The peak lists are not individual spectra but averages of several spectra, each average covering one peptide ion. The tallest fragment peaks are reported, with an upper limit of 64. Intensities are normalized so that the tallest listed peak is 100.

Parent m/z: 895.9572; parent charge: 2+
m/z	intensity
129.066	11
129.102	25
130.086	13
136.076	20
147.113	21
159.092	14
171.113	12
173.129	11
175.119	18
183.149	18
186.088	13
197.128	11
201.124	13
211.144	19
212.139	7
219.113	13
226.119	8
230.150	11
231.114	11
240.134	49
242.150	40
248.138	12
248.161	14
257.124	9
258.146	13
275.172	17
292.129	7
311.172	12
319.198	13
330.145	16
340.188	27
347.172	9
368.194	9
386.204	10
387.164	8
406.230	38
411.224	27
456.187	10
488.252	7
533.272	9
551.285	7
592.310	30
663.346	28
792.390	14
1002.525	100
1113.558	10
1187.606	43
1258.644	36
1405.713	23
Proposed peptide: GSIQFAGQPLEAWSATK
Certainty: 99%
Modifications: none; Chemical formula: C81H123N21O25; Theoretical neutral mass: 1789.8999 Da; Share of listed intensity explained: 82%; From protein: Vitamin B12 import ATP-binding protein BtuD (btuD, P06611); Protein positions: 54-70; Stretches of unproven order: G1-I3, G7-Q8, P9-L10
Assigned peaks:
129.066	11	int(AG)
129.102	25	y1-H2O
130.086	13	y1-NH3
136.076	20	?
147.113	21	y1
159.092	14	immonium W
171.113	12	?
173.129	11	int(SI-CO)
175.119	18	?
183.149	18	int(PL-CO)
186.088	13	int(GQ)
197.128	11	?
201.124	13	int(SI)
211.144	19	int(PL)
212.139	7	?
219.113	13	int(FA)
226.119	8	int(QP)
230.150	11	a3
231.114	11	?
240.134	49	b3-H2O
242.150	40	int(IQ)
248.138	12	?
248.161	14	y2
257.124	9	int(AGQ)
258.146	13	b3
275.172	17	?
292.129	7	?
311.172	12	?
319.198	13	y3
330.145	16	?
340.188	27	int(PLE)
347.172	9	int(QFA)
368.194	9	b4-H2O
386.204	10	b4
387.164	8	int(EAW)
406.230	38	y4
411.224	27	int(PLEA)
456.187	10	?
488.252	7	?
533.272	9	b5
551.285	7	?
592.310	30	y5
663.346	28	y6
792.390	14	y7
1002.525	100	y9
1113.558	10	y10-NH3
1187.606	43	y11
1258.644	36	y12
1405.713	23	y13

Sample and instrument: organism=Escherichia coli. Which fragmentation method? HCD.